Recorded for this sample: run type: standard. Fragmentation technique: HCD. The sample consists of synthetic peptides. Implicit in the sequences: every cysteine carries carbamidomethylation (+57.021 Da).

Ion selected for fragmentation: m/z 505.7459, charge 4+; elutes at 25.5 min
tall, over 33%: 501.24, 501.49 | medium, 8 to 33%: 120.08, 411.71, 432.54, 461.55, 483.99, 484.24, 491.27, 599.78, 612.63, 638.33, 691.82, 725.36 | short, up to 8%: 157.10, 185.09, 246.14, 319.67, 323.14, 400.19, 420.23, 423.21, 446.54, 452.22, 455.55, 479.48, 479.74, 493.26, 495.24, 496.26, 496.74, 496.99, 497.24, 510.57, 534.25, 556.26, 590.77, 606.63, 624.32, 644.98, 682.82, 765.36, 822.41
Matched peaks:
420.23	y3
491.27	y4
246.14	y4++
638.33	y5
319.67	y5++
725.36	y6
822.41	y7
411.71	y7++
624.32	y11++
612.63	y16+++
644.98	y17+++
483.99	y17++++
185.09	b2
323.14	b6++
599.78	b11++
400.19	b11+++
432.54	b12+++
691.82	b13++
461.55	b13+++
765.36	b14++
510.57	b14+++
534.25	b15+++
590.77	b11-H2O++
682.82	b13-H2O++
157.10	a2
501.24	p-H2O++++
501.49	p-NH3++++
120.08	F immonium
484.24	y17++++ 13C
Proposed sequence: SPGKCDQEKPAPSFACLK
Confidence: very high
Monoisotopic mass: 2018.9554 Da; Error: -0.4 ppm; Share of listed intensity explained: 90%; Neutral mass: 2018.954 Da; Order not shown by the fragments: G3-D6, E8-A11, C16-K18